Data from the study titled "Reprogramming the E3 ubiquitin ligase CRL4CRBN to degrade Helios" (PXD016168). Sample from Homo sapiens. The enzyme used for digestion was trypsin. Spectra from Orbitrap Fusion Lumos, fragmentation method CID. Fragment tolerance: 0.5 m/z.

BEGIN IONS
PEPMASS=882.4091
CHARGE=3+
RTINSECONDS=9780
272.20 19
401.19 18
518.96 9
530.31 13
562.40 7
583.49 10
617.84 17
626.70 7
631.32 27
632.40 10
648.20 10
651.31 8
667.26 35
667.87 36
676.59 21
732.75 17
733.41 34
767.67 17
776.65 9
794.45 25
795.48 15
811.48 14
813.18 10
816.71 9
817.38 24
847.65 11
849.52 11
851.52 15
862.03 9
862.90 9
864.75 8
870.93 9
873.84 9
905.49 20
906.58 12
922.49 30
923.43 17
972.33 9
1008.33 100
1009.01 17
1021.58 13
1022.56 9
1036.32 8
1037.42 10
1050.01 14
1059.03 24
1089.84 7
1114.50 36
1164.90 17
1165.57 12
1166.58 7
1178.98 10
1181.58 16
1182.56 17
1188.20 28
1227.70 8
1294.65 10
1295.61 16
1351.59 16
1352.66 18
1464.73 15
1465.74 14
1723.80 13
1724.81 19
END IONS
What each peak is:
272.20  y2
401.19  y3
518.96  b7^2
530.31  y4
583.49  b8^2
626.70  b9^2
631.32  y5
632.40  y5+i
648.20  y10^2
667.26  b10-H2O^2
676.59  b10^2
794.45  y6
795.48  y6+i
813.18  b12^2
870.93  y14^2
905.49  b6
906.58  b6+i
922.49  y7
923.43  y7+i
1008.33  b15^2
1021.58  y8
1022.56  y8+i
1036.32  b7
1165.57  b8
1166.58  b8+i
1181.58  y9
1294.65  y10
1351.59  b10
1464.73  b11
1465.74  b11+i
1723.80  b13
Suggested sequence: (+229.16)-GDM(+15.99)DQIMESVLC(+57.02)VQYTEEPR
Assignment confidence: 0.55
Runners-up: (+229.16)-GDMDQIM(+15.99)ESVLC(+57.02)VQYTEEPR (prob. 0.45)
Source protein: DnaJ homolog subfamily C member 9 (DNAJC9, Q8WXX5) | Residues: 139-158 | Protein's organism: Homo sapiens